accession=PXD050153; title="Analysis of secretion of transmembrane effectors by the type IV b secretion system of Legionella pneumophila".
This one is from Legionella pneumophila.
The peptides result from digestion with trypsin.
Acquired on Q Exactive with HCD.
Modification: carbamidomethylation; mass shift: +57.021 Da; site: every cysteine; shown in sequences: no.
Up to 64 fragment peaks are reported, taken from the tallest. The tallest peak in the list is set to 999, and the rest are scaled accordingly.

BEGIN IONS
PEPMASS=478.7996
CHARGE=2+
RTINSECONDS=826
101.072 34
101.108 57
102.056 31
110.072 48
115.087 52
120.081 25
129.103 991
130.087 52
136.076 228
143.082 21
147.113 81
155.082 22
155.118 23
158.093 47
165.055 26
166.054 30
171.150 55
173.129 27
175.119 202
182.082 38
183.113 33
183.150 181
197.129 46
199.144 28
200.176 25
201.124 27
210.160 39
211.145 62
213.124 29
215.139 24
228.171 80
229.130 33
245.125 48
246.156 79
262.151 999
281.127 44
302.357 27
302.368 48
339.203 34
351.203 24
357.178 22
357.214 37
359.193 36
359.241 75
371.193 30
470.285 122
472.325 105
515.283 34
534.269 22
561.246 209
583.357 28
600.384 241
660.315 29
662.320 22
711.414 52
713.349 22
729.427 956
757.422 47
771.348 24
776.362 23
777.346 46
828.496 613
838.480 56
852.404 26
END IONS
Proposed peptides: {"KVEQLIAR": 0.99}
Modified residues: none
Molecular formula: C42H77N13O12
Mass error: +3.3 ppm
Cleavages seen: 7 of 7
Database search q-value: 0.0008
Peak assignments: 101.07 = imm. Q | 101.11 = a1 | 102.06 = imm. E | 158.09 = y1-NH3 | 175.12 = y1 | 200.18 = a2 | 210.16 = b2-H2O | 211.15 = b2-NH3 | 228.17 = b2 | 229.13 = y2-NH3 | 246.16 = y2 | 339.20 = b3-H2O | 357.18 = internal-VEQ | 357.21 = b3 | 359.24 = y3 | 371.19 = internal-EQL | 470.29 = prec-NH3(2+) | 472.33 = y4 | 583.36 = y5-NH3 | 600.38 = y5 | 711.41 = y6-H2O | 729.43 = y6 | 828.50 = y7